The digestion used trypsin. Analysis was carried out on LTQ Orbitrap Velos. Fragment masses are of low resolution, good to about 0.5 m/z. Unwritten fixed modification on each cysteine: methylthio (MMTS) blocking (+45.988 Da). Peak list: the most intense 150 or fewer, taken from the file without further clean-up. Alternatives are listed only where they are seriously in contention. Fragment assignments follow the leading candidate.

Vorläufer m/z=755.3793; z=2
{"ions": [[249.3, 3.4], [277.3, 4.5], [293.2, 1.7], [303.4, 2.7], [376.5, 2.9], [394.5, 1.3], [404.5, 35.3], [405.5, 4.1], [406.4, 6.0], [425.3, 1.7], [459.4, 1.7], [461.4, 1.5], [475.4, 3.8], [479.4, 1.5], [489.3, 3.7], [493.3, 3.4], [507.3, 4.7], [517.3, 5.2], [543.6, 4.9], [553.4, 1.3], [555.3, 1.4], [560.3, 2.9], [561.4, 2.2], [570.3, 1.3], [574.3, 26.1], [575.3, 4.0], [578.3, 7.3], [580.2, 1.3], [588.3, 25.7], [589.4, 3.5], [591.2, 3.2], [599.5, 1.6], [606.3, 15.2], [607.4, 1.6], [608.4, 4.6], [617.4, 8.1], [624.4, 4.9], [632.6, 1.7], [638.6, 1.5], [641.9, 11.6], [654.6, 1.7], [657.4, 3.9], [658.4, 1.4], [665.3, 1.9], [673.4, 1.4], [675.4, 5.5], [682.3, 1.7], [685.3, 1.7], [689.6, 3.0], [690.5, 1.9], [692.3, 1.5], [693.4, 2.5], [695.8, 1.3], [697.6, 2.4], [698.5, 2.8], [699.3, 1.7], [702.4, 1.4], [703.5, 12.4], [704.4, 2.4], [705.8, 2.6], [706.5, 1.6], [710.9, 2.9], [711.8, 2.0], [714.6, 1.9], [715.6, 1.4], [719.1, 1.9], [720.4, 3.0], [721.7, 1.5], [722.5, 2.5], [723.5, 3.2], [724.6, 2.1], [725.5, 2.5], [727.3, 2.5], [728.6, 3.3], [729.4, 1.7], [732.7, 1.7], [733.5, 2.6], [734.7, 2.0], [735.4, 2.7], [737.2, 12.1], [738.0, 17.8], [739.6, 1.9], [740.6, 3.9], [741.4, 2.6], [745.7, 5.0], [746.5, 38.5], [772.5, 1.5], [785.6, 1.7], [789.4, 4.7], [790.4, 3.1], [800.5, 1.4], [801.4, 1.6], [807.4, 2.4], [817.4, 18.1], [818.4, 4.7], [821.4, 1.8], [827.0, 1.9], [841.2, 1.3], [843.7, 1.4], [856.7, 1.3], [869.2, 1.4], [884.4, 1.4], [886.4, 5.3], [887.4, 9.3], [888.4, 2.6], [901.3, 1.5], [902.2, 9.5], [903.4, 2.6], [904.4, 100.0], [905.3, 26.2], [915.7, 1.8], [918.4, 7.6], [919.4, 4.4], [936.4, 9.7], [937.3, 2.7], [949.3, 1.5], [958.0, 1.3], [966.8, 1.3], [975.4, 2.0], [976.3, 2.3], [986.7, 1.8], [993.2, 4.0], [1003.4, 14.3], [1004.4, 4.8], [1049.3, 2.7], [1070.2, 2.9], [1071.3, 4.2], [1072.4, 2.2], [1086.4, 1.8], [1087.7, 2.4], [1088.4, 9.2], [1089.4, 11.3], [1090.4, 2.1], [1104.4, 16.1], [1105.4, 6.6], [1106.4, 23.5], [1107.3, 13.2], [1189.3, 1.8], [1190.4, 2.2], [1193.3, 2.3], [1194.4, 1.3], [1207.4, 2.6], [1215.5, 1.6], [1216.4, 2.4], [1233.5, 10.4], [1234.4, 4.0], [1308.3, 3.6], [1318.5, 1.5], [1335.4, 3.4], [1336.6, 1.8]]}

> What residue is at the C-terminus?
Arginine, R.

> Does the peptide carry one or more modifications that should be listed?
No, none to report.

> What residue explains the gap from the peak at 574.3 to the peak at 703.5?
The distance between the peaks is 129.2, which fits the residue mass of glutamate (E), 129.0.

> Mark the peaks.
* 404.5 = y3
* 405.5 = y3+i
* 507.3 = b4
* 517.3 = y4
* 574.3 = y5
* 575.3 = y5+i
* 578.3 = a5
* 588.3 = b5-18
* 589.4 = b5-18+i
* 606.3 = b5
* 607.4 = b5+i
* 617.4 = y11^2
* 675.4 = b6-18
* 693.4 = b6
* 703.5 = y6
* 704.4 = y6+i
* 746.5 = parent-18^2
* 789.4 = b7-18
* 807.4 = b7
* 817.4 = y7
* 818.4 = y7+i
* 886.4 = y8-18
* 887.4 = y8-17
* 888.4 = y8-17+i
* 904.4 = y8
* 905.3 = y8+i
* 918.4 = b8-18
* 936.4 = b8
* 937.3 = b8+i
* 976.3 = b9-17
* 1003.4 = y9
* 1004.4 = y9+i
* 1088.4 = b10-18
* 1089.4 = b10-17
* 1090.4 = b10-17+i
* 1104.4 = y10
* 1105.4 = y10+i
* 1106.4 = b10
* 1107.3 = b10+i
* 1190.4 = b11-17
* 1233.5 = y11
* 1234.4 = y11+i
* 1335.4 = b12
* 1336.6 = b12+i

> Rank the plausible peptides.
IYETVSNEGITQR 99%

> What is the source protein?
Glutathione synthase (BEMITA_LOCUS13852, A0A9P0ANJ7), residues 112 to 124.

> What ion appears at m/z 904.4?
The peak at m/z 904.4 is the ion y8, which here means the last 8 residues (SNEGITQR), charge 1+.

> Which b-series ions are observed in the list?
b4, b5, b6, b7, b8, b10 and b12.

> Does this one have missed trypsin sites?
No.